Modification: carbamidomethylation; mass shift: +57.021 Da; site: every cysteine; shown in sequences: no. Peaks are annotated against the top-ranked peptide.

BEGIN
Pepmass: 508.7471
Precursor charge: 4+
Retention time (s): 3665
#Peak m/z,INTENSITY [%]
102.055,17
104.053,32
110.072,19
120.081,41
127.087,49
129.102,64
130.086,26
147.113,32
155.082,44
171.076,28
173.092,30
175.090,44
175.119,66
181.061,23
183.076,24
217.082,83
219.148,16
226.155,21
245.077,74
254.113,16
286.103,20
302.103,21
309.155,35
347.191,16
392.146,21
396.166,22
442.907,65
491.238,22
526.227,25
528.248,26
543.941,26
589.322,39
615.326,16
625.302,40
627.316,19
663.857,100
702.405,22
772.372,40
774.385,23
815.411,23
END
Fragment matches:
mz,ion
147.113,y1
347.191,y3
589.322,y5
702.405,y6
615.326,y10++
663.857,y11++
442.907,y11+++
815.411,y14++
543.941,y14+++
129.102,y1-H2O
130.086,y1-NH3
183.076,b2-H2O
254.113,b3-H2O
102.055,a1
173.092,a2
104.053,immonium M
110.072,immonium H
120.081,immonium F
Top hit: EAAMSTDPKFDHIELAEK
Match confidence: strong, 90%
Mods: none; Monoisotopic mass: 2030.9619 Da; Precursor error: -1.3 ppm; Precursor neutral mass: 2030.959 Da; Order not fixed by the main ion series: E1-M4, S5-D7, K9-H12, E14-L15, A16-E17

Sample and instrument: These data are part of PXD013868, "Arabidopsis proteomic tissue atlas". The sample originates from Arabidopsis thaliana. Sample conditions: strain: Columbia-0; genotype: wild type. Enzymatic digestion was performed using trypsin. The spectra come from Q Exactive HF, and fragmentation was by HCD.